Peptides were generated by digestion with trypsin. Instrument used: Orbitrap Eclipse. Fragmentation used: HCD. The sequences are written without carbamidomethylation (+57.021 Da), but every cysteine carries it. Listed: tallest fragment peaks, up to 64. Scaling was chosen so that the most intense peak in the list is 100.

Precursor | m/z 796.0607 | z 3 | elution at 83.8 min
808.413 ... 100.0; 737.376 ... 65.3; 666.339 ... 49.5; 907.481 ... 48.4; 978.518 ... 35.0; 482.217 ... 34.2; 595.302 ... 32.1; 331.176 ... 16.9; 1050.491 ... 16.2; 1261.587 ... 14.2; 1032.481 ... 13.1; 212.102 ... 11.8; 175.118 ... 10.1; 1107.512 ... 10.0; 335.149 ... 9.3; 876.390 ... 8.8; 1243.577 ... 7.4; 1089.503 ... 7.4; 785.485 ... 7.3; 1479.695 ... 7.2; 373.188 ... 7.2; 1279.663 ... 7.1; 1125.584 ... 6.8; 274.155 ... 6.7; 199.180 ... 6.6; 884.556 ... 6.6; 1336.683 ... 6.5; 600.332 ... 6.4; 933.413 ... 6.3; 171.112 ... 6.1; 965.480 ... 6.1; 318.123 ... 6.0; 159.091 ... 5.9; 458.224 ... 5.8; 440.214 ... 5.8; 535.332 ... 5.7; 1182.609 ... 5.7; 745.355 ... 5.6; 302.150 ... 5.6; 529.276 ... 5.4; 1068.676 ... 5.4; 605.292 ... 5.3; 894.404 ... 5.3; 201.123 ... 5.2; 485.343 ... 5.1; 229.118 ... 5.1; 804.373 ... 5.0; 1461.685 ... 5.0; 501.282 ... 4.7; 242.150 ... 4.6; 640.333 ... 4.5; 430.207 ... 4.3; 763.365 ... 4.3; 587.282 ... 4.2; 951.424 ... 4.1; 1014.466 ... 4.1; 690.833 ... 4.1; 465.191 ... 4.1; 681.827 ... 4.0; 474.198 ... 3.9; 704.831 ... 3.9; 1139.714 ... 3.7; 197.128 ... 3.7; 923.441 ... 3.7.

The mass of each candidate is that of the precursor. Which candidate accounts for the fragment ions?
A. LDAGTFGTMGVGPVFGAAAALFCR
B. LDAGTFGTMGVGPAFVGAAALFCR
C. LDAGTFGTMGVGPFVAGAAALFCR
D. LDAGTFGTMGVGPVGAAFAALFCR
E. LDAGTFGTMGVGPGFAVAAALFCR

The peptide is LDAGTFGTMGVGPGFAVAAALFCR (E).

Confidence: 99%
Ion assignments: internal-AV (171.112); y1 (175.118); a2 (201.123); internal-GPG (212.102); b2 (229.118); internal-AVA (242.150); internal-PGF (302.150); y2-NH3 (318.123); y2 (335.149); internal-PGFA (373.188); b5-H2O (440.214); b5 (458.224); y3-NH3 (465.191); y3 (482.217); b6-H2O (587.282); y4 (595.302); b6 (605.292); y12²⁺ (640.333); y5 (666.339); y6 (737.376); b8-H2O (745.355); b8 (763.365); y7 (808.413); b9-H2O (876.390); b9 (894.404); y8 (907.481); b10-H2O (933.413); b10 (951.424); y9 (978.518); b11-H2O (1032.481); b11 (1050.491); b12-H2O (1089.503); b12 (1107.512); y10 (1125.584); y11 (1182.609); b14-H2O (1243.577); b14 (1261.587); y12 (1279.663); y13 (1336.683); b16-H2O (1461.685); b16 (1479.695)
Further peaks fit a co-eluting peptide: LLGQQSIQHGNEPLVWELAALVAQTPLKK, charge 4, m/z 796.20; its peaks: y4 (485.343); y7 (785.485); y8 (884.556); y10 (1068.676); y11 (1139.714)